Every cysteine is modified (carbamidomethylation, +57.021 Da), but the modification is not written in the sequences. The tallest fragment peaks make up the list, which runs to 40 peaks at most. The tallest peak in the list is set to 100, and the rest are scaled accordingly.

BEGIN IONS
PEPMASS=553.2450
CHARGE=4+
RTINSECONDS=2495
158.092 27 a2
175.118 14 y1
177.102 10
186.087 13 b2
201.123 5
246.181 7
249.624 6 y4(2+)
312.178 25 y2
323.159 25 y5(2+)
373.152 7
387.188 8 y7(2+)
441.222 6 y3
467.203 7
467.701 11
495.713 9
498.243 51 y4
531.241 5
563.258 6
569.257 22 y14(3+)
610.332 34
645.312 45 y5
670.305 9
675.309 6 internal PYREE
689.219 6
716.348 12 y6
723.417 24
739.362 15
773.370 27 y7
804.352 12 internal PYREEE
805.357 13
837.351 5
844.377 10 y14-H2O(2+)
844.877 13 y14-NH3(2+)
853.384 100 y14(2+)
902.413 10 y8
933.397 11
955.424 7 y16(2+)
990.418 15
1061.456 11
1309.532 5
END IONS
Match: NAN[+0.9840]GFPYREEEEGAFGEHR 0.95
PTMs: deamidation on N3
Calculated mass: 2208.9461 Da
Precursor mass error: +2.2 ppm
Intensity explained: 67%
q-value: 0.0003
Protein's organism: Mus musculus
Measured neutral mass: 2208.951 Da

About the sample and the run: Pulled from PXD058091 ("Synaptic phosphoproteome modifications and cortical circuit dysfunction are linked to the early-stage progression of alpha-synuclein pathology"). The specimen is from Mus musculus. The digestion used trypsin. Instrument: Orbitrap Fusion Lumos; fragmentation: HCD.